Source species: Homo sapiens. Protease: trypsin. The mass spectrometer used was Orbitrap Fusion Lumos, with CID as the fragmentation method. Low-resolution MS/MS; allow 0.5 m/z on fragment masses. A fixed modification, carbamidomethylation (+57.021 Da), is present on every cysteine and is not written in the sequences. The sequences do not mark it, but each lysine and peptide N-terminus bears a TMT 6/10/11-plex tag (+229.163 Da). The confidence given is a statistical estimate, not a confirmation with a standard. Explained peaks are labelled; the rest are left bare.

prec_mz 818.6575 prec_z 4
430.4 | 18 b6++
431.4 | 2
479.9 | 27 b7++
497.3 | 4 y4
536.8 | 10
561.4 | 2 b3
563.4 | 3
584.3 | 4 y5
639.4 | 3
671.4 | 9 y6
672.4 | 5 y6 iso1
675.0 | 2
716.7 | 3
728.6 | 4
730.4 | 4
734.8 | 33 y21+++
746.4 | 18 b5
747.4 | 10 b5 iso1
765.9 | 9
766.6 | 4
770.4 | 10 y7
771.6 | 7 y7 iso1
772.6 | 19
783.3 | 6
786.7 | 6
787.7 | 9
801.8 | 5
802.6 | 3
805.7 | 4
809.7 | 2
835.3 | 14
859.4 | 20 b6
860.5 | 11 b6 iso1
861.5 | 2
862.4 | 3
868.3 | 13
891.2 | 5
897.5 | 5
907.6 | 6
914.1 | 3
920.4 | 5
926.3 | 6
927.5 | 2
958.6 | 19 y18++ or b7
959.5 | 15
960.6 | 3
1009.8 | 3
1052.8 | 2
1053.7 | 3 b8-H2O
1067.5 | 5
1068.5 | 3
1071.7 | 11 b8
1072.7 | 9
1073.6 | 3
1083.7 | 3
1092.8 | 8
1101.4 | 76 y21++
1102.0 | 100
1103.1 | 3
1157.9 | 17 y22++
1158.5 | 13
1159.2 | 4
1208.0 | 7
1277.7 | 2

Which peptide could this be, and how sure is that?
ESDGQLVLPSTPAHTHSDEDGVVSSPPQR (99%)

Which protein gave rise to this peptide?
Guanine nucleotide exchange protein SMCR8 (SMCR8, Q8TEV9), residues 590 to 618.

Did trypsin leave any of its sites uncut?
Missed sites: 0.

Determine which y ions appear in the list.
y4, y5, y6, y7, y21 and y22.